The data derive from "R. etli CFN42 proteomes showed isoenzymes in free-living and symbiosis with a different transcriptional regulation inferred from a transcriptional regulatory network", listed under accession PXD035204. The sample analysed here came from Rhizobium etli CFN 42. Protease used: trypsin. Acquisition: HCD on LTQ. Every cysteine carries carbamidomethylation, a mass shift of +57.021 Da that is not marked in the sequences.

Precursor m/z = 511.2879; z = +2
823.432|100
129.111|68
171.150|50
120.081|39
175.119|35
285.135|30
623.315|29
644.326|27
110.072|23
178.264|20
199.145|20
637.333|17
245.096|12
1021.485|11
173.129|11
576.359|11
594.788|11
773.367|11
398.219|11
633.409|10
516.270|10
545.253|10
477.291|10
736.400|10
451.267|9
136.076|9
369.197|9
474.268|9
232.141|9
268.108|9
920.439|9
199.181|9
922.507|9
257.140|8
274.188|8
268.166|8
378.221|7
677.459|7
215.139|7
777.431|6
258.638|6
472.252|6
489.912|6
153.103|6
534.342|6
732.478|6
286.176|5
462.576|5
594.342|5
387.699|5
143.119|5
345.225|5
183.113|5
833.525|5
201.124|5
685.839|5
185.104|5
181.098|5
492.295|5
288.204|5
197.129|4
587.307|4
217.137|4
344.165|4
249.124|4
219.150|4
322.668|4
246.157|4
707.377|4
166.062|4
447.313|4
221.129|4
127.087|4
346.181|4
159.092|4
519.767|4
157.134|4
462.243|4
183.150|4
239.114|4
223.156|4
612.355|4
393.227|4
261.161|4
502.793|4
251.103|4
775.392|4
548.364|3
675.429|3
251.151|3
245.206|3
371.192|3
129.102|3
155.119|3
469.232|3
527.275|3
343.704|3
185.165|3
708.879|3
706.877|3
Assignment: VVSIGDYIR
Estimated confidence: almost certain, 99%
Modifications: none; Calculated monoisotopic mass: 1020.5604 Da; Mass error: +0.8 ppm; Explained intensity: 30%; Backbone bonds with an ion: 7 of 8; From protein: Xylose transport system permease protein XylH (gguB, Q2K5F7); Location: 14-22; Organism: Rhizobium etli; Precursor neutral mass: 1020.561 Da; Residues whose order the peaks leave open: G5-D6
Peak assignments:
imm. Y: 136.076
a2: 171.150
y1: 175.119
b2: 199.145
b3-H2O: 268.166
b3: 286.176
y2: 288.204
y3: 451.267
y5: 623.315
y6: 736.400
y7: 823.432
y8: 922.507